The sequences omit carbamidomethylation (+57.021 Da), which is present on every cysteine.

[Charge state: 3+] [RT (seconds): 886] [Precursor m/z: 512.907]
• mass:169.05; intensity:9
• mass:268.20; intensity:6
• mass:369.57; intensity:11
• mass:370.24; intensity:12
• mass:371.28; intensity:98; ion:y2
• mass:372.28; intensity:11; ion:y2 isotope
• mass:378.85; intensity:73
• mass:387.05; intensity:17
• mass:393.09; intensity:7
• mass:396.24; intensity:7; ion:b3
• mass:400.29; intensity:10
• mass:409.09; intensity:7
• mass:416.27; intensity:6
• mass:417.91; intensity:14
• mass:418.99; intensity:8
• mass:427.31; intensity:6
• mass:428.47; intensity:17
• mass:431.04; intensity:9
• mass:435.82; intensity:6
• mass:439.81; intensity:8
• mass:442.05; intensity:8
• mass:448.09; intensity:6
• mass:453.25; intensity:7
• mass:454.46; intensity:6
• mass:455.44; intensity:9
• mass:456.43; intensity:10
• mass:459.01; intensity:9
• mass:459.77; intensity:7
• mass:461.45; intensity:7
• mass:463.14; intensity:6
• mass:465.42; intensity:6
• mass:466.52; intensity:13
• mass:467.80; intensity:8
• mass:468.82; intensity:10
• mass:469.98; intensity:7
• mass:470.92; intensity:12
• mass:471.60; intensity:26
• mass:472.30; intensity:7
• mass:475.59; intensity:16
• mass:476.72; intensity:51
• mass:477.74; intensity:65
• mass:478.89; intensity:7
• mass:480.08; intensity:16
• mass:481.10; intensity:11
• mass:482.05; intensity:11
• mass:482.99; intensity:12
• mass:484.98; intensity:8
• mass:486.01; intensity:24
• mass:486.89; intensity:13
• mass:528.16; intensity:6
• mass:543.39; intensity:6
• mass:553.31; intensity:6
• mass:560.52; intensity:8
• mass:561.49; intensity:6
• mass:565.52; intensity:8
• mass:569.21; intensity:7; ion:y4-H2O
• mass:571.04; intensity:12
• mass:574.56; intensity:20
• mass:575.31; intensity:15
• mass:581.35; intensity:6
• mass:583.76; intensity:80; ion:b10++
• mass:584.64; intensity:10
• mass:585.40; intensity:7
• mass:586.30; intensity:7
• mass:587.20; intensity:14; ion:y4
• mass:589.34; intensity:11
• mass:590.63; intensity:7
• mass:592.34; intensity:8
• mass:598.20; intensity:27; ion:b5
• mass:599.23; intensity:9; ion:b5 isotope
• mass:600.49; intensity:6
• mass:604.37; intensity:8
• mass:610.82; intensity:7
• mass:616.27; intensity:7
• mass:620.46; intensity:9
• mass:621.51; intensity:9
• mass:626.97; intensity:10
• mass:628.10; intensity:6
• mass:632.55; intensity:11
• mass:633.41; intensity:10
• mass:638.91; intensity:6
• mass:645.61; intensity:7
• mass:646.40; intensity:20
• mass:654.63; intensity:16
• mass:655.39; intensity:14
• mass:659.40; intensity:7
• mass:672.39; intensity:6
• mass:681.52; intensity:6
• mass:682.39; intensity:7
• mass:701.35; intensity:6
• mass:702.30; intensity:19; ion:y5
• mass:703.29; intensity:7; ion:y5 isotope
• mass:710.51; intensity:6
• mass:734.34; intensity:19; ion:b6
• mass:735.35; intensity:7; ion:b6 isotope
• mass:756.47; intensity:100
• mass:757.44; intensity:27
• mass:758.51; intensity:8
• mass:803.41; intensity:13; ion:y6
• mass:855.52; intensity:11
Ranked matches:
#1 NR(+10)DSDK(+8)TDTDWR(+10) 0.99
Calculated monoisotopic mass: 1535.6959 Da
Intensity explained: 22%
Backbone bonds with an ion: 6 of 11
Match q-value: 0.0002
Precursor neutral mass: 1535.699 Da
Residues the ladder does not order: N1-D3, S4-D5, T9-D10, W11-R12

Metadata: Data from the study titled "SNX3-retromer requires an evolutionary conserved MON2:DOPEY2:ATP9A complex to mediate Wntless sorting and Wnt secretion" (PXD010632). Taxonomy: Homo sapiens. enzyme=trypsin. The spectra come from LTQ Orbitrap Velos, and fragmentation was by CID. Low-resolution MS/MS; allow 0.5 m/z on fragment masses.